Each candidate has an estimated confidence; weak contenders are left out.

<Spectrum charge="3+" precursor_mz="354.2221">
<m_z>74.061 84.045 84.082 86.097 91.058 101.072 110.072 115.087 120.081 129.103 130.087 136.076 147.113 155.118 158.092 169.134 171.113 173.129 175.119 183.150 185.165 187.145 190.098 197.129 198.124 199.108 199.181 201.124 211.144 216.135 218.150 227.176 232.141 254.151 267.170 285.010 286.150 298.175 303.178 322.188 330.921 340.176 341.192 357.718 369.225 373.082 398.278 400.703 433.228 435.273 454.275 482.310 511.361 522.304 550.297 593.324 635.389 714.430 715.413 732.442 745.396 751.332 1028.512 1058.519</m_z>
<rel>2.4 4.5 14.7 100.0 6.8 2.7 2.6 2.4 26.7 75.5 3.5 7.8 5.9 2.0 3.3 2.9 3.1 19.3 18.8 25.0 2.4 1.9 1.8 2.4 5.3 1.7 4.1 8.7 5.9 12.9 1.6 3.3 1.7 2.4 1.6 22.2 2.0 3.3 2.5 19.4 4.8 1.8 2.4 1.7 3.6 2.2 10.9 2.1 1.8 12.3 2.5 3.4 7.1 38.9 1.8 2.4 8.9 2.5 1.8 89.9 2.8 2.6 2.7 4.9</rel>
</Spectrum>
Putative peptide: LSKPISLFR
Reliability: 99%
Formula: C50H85N13O12 | Monoisotopic mass: 1059.6441 Da | Precursor error: +0.4 ppm | Matched intensity: 64% | Backbone bonds with an ion: 7 of 8 | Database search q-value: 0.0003 | Source protein: Heterokaryon incompatibility domain-containing protein (SMACR_08522, A0A8S8ZHQ2) | Organism: Sordaria macrospora | Order taken from the database: L1-S2
Fragment annotation:
84.082 Imm-K-NH3
86.097 Imm-L/I
120.081 Imm-F
158.092 y1-NH3+
173.129 a2+
175.119 y1+
183.150 internal PI-CO
198.124 internal SK-H2O
201.124 b2+
211.144 internal PI
216.135 internal SK
298.175 internal PIS
322.188 y2+
357.718 y6-H2O++
435.273 y3+
522.304 y4+
635.389 y5+
714.430 y6-H2O+
715.413 y6-NH3+
732.442 y6+

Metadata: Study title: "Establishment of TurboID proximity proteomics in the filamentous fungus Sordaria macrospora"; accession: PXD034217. The material is from Sordaria macrospora. Sample conditions: material: mycelium; medium: Sordaria Westergaard's medium with 50 nM biotin and 40 mg/L arginine; time: 4 days growth; treatment: biotin boost 10 µM, 30 min; extract: biotin affinity purification (Strep-Tactin). Cleaved with trypsin. Source instrument: Q Exactive HF. Multiply charged fragments may be listed at their singly charged m/z, since the data were charge-deconvoluted.